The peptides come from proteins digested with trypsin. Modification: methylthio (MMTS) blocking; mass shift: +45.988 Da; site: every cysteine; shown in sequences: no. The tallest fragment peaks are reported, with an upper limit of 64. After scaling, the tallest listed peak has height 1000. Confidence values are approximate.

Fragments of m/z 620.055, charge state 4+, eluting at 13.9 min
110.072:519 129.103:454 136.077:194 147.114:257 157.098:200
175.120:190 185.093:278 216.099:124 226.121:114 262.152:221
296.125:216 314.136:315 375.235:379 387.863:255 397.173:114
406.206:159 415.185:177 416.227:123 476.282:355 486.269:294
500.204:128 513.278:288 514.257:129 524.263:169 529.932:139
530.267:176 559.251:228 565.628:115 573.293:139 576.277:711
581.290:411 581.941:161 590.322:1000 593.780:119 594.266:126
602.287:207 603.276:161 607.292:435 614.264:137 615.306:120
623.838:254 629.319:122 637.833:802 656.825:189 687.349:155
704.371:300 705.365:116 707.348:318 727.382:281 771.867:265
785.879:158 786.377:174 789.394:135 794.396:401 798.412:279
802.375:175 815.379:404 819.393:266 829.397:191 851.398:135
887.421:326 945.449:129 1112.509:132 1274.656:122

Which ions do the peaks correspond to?
- y_1, 175.120
- y_2, 262.152
- y_3, 375.235
- y_4, 476.282
- y_5, 590.322
- y_6, 704.371
- y_7, 819.393
- y_11^2, 602.287
- b_4, 486.269
- b_9^2, 524.263
- b_10^2, 581.290
- b_10^3, 387.863
- b_11, 1274.656
- b_11^2, 637.833
- b_14^2, 794.396
- b_14^3, 529.932
- b_16^2, 887.421
- y_5-17, 573.293
- y_6-17, 687.349
- y_7-17, 802.375
- y_11-17^2, 593.780
- b_2-17, 226.121
- b_11-17^2, 629.319
- b_14-17^2, 785.879
- int. NT, 216.099
- int. PTD-18, 296.125
- int. PTD, 314.136
- int. PTDAD, 500.204
- imm H, 110.072
- b_14^3 M+1, 530.267
- b_14-17^2 M+1, 786.377

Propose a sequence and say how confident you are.
- NKKDPEPTHNIPTDADNNTLSR (prob. 95%)

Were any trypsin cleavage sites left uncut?
Yes; the enzyme missed 2, after K2 and K3.

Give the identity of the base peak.
m/z 590.322 corresponds to y_5, i.e. the last 5 residues (NTLSR), charge 1+.

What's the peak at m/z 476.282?
m/z 476.282: y_4, the last 4 residues (TLSR), charge 1+.

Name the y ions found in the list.
y1, y2, y3, y4, y5, y6, y7 and y11.